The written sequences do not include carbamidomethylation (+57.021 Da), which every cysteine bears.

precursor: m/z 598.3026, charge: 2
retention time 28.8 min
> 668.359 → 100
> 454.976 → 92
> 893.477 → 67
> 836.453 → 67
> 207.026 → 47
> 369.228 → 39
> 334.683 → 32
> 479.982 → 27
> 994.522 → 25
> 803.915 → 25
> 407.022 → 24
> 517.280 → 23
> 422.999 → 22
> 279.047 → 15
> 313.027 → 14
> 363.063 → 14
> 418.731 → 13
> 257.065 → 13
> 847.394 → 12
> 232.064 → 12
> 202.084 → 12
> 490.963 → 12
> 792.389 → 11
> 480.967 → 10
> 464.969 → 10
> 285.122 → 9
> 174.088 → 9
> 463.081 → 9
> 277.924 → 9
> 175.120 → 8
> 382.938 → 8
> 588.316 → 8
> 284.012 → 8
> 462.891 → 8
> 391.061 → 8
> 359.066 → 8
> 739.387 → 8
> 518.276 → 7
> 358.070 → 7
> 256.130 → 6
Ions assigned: 175.12: y(1); 369.23: y(3); 668.36: y(6); 334.68: y(6) 2+; 836.45: y(8); 418.73: y(8) 2+; 893.48: y(9); 994.52: y(10); 202.08: b(2); 285.12: b(3)-H2O; 174.09: a(2); 256.13: internal-TGP
Best hit: NSTGPAPMAPPR (very high, 99%)
Modifications: none
Explained intensity: 45%
Cleavages seen: 6 of 11
Protein: Transcription intermediary factor 1-beta (TRIM28, Q13263)
Taxon: Homo sapiens

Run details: Organism: Homo sapiens. The fragmentation method was HCD.